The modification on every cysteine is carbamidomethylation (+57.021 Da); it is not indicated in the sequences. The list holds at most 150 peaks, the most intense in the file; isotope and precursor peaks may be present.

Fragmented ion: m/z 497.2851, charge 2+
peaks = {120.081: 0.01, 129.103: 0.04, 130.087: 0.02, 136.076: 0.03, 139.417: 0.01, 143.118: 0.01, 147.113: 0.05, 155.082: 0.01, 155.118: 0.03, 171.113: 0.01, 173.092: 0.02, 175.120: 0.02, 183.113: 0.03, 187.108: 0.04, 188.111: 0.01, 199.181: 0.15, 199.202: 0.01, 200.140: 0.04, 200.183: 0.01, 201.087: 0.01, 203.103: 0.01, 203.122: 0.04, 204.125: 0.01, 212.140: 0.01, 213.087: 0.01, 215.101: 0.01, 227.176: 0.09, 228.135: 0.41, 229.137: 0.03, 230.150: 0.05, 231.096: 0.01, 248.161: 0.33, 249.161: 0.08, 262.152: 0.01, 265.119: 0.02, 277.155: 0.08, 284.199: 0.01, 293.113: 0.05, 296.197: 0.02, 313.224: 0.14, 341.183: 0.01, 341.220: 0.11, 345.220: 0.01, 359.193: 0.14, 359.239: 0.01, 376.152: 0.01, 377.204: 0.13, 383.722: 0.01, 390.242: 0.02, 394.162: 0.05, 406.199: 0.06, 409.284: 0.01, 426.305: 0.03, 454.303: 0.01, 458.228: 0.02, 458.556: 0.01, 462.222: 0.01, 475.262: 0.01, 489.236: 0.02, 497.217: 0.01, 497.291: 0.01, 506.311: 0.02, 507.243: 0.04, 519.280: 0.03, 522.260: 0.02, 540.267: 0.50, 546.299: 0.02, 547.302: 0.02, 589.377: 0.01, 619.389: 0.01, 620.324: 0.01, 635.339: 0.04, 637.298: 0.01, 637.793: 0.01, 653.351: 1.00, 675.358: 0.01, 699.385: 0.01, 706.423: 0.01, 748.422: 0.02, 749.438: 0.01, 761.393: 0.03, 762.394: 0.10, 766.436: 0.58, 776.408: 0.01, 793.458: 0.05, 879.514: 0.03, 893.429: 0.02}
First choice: GGLILYETK
Certainty: 0.99
Next best: -
Modified residues: none; Elemental formula: C46H76N10O14; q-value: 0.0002; Organism: Trichoplusia ni; Observed mass: 992.556 Da
Assignments:
129.103,y1-H2O
130.087,y1-NH3
136.076,imm Y
143.118,GL-CO internal
147.113,y1
171.113,GL internal
199.181,LI-CO internal
200.140,a3
200.183,LI-CO internal isotope
227.176,LI internal
228.135,b3
229.137,b3 isotope
230.150,y2-H2O
248.161,y2
249.161,LY-CO internal
265.119,YE-CO internal
277.155,LY internal
284.199,GLI internal
293.113,YE internal
313.224,a4
341.220,b4
359.193,y3-H2O
376.152,YET-H2O internal
377.204,y3
383.722,y6++
390.242,ILY internal
394.162,YET internal
406.199,LYE internal
426.305,a5
454.303,b5
507.243,LYET internal
519.280,ILYE internal
522.260,y4-H2O
540.267,y4
635.339,y5-H2O
653.351,y5
748.422,y6-H2O
766.436,y6
879.514,y7

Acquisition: Species in the dataset: Spodoptera frugiperda and Trichoplusia ni. The sample: strain: High Five; material: cells; extract: tryptic peptides, high pH reversed-phase prefractionated; method: MaxQuant Andromeda peak list, HCD FTMS. Peptides were generated by digestion with trypsin. The software merged each recognised isotope cluster into one peak at charge 1.